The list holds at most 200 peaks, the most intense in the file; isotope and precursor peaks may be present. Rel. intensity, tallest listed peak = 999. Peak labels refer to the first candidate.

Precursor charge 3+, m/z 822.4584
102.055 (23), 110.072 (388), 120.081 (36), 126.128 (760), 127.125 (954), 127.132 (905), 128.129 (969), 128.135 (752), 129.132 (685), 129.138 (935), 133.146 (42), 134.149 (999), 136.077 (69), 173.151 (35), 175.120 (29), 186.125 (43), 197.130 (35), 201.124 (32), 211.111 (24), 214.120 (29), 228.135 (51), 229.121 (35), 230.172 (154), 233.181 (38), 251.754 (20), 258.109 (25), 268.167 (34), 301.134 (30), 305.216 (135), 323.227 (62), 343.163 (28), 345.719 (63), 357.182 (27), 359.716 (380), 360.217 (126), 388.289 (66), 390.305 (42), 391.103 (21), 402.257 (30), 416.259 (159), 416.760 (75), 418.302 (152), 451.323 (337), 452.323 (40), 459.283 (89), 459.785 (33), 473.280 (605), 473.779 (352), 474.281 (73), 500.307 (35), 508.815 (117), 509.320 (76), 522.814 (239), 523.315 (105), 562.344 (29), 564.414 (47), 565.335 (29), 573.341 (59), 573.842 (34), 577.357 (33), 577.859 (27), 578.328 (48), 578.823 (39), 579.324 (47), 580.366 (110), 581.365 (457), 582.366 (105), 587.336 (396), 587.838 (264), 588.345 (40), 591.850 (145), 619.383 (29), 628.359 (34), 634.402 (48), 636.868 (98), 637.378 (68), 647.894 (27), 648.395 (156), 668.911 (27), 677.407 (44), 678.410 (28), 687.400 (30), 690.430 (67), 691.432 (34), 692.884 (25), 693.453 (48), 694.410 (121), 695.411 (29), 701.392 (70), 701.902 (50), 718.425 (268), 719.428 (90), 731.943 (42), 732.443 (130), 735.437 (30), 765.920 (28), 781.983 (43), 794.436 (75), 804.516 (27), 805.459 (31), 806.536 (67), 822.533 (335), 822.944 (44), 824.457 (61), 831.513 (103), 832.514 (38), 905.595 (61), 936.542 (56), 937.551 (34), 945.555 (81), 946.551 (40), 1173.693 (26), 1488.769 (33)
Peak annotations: {"451.323": "y1", "580.366": "y2", "694.410": "y3", "936.542": "y5", "418.302": "b1", "581.365": "b2", "718.425": "b3", "359.716": "b3 2+", "831.513": "b4", "416.259": "b4 2+", "945.555": "b5", "473.280": "b5 2+", "522.814": "b6 2+", "587.336": "b7 2+", "636.868": "b8 2+", "701.392": "b9 2+", "578.328": "b7-H2O 2+", "578.823": "b7-NH3 2+", "628.359": "b8-NH3 2+", "692.884": "b9-NH3 2+", "390.305": "a1", "690.430": "a3", "186.125": "internal-NV-CO", "201.124": "internal-VE-CO", "211.111": "internal-VE-H2O", "214.120": "internal-NV", "228.135": "internal-LN", "229.121": "internal-VE", "258.109": "internal-EQ", "301.134": "internal-YH", "343.163": "internal-NVE", "357.182": "internal-VEQ", "102.055": "imm(E)", "110.072": "imm(H)", "136.077": "imm(Y)", "305.216": "intact tag", "126.128": "tag reporter", "127.125": "tag reporter", "127.132": "tag reporter", "128.129": "tag reporter", "128.135": "tag reporter", "129.132": "tag reporter", "129.138": "tag reporter", "133.146": "tag reporter", "134.149": "tag reporter", "360.217": "b3 2+ 13C", "416.760": "b4 2+ 13C", "452.323": "y1 13C", "473.779": "b5 2+ 13C", "474.281": "b5 2+ 13C2", "523.315": "b6 2+ 13C", "579.324": "b7-NH3 2+ 13C", "582.366": "b2 13C", "587.838": "b7 2+ 13C", "691.432": "a3 13C", "695.411": "y3 13C", "719.428": "b3 13C", "832.514": "b4 13C", "937.551": "y5 13C", "946.551": "b5 13C"}
Suggested sequence: (+304.21)-IYHLNVEVEQIENEK(+304.21)
Certainty: 99%
Mods: a TMTpro tag on the N-terminus and a TMTpro tag on K15
Elemental formula: C98[13C]14H179N23[15N]4O34
Calculated monoisotopic mass: 2464.3459 Da
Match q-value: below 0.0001
Protein: Guanylate cyclase soluble subunit alpha-2 (Gucy1a2, F8VQK3)
Location: 259-273
Organism: Mus musculus

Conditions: Species: Mus musculus. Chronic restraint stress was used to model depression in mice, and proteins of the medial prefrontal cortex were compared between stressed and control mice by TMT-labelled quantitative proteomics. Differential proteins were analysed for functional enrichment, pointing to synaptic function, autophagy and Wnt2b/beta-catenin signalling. Conditions of this sample: material: medial prefrontal cortex. The proteins had been digested by trypsin. Spectra from Orbitrap Fusion Lumos.